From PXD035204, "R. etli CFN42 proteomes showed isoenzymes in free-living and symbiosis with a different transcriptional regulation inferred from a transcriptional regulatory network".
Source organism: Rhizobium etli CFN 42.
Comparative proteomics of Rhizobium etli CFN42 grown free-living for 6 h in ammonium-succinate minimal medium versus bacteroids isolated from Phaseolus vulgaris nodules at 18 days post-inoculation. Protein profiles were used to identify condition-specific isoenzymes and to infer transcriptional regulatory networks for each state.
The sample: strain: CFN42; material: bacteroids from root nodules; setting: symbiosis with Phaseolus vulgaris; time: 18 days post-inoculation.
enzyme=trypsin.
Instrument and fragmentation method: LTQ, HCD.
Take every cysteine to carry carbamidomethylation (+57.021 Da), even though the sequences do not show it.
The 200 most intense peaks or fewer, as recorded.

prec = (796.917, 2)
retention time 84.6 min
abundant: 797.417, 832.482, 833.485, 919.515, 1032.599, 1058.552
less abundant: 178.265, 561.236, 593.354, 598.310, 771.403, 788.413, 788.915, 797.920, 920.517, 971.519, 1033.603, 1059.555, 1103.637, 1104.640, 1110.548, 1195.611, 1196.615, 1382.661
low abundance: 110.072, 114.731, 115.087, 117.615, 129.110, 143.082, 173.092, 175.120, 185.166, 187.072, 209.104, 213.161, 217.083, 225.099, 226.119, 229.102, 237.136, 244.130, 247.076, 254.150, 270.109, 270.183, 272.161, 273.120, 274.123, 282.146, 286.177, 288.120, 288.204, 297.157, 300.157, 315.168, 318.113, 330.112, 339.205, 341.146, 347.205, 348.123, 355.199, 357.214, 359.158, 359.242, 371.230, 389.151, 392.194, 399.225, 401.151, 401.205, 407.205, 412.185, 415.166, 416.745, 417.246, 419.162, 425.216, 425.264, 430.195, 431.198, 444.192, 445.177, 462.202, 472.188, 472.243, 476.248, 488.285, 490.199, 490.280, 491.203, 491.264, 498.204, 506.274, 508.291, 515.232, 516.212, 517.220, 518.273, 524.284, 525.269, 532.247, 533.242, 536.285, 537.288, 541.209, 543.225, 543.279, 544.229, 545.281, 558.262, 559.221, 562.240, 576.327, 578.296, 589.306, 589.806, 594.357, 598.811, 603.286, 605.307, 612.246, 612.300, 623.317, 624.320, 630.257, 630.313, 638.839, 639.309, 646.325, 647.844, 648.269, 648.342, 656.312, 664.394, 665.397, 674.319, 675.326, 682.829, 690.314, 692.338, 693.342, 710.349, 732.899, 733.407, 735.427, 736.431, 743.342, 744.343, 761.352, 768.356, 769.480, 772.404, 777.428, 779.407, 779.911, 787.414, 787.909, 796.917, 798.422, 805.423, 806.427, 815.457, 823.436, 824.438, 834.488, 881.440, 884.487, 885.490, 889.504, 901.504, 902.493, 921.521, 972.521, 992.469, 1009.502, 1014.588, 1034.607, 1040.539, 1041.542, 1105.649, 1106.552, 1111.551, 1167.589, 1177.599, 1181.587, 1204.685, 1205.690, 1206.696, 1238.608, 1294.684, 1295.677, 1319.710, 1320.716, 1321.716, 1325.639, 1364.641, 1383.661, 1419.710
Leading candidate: AAMDTALSPAAPAHLR
Confidence: 99%
Could also be: none found
Modifications: none | Formula: C68H113N21O21S | Explained intensity: 46% | Cleavages seen: 13 of 15 | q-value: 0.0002 | Organism: Rhizobium etli | Observed mass: 1591.819 Da | Order not fixed by the main ion series: P12-A13
Matched peaks: 110.072 imm(H) | 115.087 a2 | 143.082 b2 | 173.092 internal-TA | 175.120 y1 | 209.104 internal-AH | 217.083 internal-DT | 247.076 internal-MD | 254.150 internal-ALS-H2O | 270.109 internal-DTA-H2O | 272.161 internal-ALS | 274.123 b3 | 286.177 internal-TAL | 288.120 internal-DTA | 288.204 y2 | 318.113 internal-AMD | 330.112 internal-MDT-H2O | 348.123 internal-MDT | 389.151 b4 | 401.205 internal-DTAL | 416.745 y8++ | 417.246 y8++ iso1 | 419.162 internal-AMDT | 425.264 y3 | 462.202 a5 | 472.188 b5-H2O | 490.199 b5 | 491.203 b5 iso1 | 508.291 y10-NH3++ | 533.242 a6 | 543.225 b6-H2O | 544.229 b6-H2O iso1 | 561.236 b6 | 562.240 b6 iso1 | 576.327 y5-NH3 | 593.354 y5 | 594.357 y5 iso1 | 646.325 a7 | 656.312 b7-H2O | 664.394 y6 | 665.397 y6 iso1 | 674.319 b7 | 675.326 b7 iso1 | 735.427 y7 | 736.431 y7 iso1 | 743.342 b8-H2O | 744.343 b8-H2O iso1 | 761.352 b8 | 796.917 p++ | 815.457 y8-NH3 | 832.482 y8 | 833.485 y8 iso1 | 834.488 y8 iso2 | 901.504 y9-H2O | 902.493 y9-NH3 | 919.515 y9 | 920.517 y9 iso1 | 921.521 y9 iso2 | 1014.588 y10-H2O | 1032.599 y10 | 1033.603 y10 iso1 | 1034.607 y10 iso2 | 1103.637 y11 | 1104.640 y11 iso1 | 1105.649 y11 iso2 | 1204.685 y12 | 1205.690 y12 iso1 | 1206.696 y12 iso2 | 1319.710 y13 | 1320.716 y13 iso1 | 1321.716 y13 iso2
Likely interfering peptide: EGIVHSSIPADELAR, charge 2, m/z 797.42; its peaks: 187.072 b2 | 300.157 b3 | 359.242 y3 | 399.225 b4 | 488.285 y4 | 536.285 b5 | 623.317 b6 | 710.349 b7 | 771.403 y7 | 823.436 b8 | 884.487 y8 | 971.519 y9 | 1058.552 y10 | 1106.552 b11 | 1195.611 y11 | 1294.684 y12 | 1419.710 b14